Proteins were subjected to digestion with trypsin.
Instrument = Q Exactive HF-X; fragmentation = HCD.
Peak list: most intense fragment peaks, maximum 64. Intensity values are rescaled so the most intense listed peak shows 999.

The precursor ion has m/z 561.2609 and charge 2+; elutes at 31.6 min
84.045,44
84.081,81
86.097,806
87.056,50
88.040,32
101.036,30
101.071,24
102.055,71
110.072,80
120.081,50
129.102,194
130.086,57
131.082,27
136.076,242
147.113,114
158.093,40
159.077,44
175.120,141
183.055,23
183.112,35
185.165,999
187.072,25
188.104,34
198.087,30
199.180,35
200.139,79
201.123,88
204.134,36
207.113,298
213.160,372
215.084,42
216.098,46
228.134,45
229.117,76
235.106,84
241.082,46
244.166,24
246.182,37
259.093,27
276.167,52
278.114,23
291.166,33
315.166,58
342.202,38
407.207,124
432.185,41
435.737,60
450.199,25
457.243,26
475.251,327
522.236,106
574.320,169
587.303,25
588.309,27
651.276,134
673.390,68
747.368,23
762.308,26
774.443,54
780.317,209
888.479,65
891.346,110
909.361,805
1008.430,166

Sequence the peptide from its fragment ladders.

The precursor m/z of 561.2609 at charge 2+ translates to a neutral mass of 1120.507 Da.

y series, C-terminal end first, starting from the mass of water plus a proton (19.018):
y1 175.120: +156.102 = R
y2 276.167: +101.047 = T
y3 407.207: +131.040 = M
y4 522.236: +115.029 = D
y5 651.276: +129.040 = E
y6 780.317: +129.041 = E
y7 909.361: +129.044 = E
y8 1008.430: +99.069 = V
Final y -> MH+: 113.08 = L/I

b series (read from the N-terminus; start 1.007, a proton):
b2 213.160: +212.153 = a mass that would fit L/I + V
b3 342.202: +129.042 = E

IVEEEDMTR is the matched peptide, and its calculated mass is 1120.507 Da. Caveat: nothing in these steps tells L from I.

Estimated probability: 99%
Peaks accounted for:
m/z 84.045: Imm-E-18
m/z 86.097: Imm-L/I
m/z 88.040: Imm-D
m/z 102.055: Imm-E
m/z 158.093: y1-17
m/z 175.120: y1
m/z 185.165: a2
m/z 201.123: int VE-28
m/z 213.160: b2
m/z 229.117: int VE
m/z 241.082: int EE-18
m/z 259.093: int EE
m/z 276.167: y2
m/z 342.202: b3
m/z 407.207: y3
m/z 522.236: y4
m/z 651.276: y5
m/z 762.308: y6-18
m/z 780.317: y6
m/z 891.346: y7-18
m/z 909.361: y7
m/z 1008.430: y8
Probably mixed in: AYNTVVPSSGK (2+, m/z 561.79): y1 147.113, y2 204.134, b2 235.106, y3 291.166, b4 450.199, y5 475.251, y6 574.320, y7 673.390, y9 888.479